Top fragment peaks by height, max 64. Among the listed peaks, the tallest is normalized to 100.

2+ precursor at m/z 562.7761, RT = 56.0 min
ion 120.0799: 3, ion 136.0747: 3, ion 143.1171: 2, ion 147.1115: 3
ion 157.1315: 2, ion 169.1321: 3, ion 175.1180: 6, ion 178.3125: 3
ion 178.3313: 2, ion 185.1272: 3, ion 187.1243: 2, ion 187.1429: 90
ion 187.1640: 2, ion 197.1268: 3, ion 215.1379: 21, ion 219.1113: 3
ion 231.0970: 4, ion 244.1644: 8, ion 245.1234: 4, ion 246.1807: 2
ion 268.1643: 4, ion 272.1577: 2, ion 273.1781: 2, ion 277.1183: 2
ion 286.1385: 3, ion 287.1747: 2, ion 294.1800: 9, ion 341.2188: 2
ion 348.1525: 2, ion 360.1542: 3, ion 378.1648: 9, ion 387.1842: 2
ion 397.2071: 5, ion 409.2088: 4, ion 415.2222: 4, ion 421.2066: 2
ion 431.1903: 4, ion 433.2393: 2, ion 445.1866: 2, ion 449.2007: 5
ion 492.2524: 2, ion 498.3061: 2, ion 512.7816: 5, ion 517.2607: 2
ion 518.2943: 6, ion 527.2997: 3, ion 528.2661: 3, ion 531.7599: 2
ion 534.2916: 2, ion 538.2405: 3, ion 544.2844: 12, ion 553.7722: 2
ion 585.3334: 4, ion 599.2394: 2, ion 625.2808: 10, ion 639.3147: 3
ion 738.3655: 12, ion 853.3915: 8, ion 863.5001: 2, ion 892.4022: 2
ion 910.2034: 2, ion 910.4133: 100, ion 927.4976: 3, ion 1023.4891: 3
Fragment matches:
m/z 147.1115: y1+
m/z 294.1800: y2+
m/z 409.2088: y3+
m/z 538.2405: y4+
m/z 625.2808: y5+
m/z 738.3655: y6+
m/z 853.3915: y7+
m/z 910.4133: y8+
m/z 1023.4891: y9+
m/z 215.1379: b2+
m/z 272.1577: b3+
m/z 387.1842: b4+
m/z 892.4022: y8-H2O+
m/z 197.1268: b2-H2O+
m/z 187.1429: a2+
m/z 244.1644: a3+
m/z 553.7722: precursor-H2O++
m/z 286.1385: int LGD
m/z 120.0799: imm. F
Match: TLGDLSEDFK
ID confidence: almost certain, 99%
PTMs: none; Elemental formula: C49H77N11O19; Calculated mass: 1123.5397 Da; Backbone bonds with an ion: 9 of 9; Measured neutral mass: 1123.538 Da

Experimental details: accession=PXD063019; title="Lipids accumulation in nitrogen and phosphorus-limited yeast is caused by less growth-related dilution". Species in the dataset: Yarrowia lipolytica and Rhodotorula toruloides. Experimental condition: strain: IFO0880; material: cells; method: label-free data-dependent acquisition, Orbitrap Fusion Lumos. The protease here was trypsin. Fragmentation by HCD.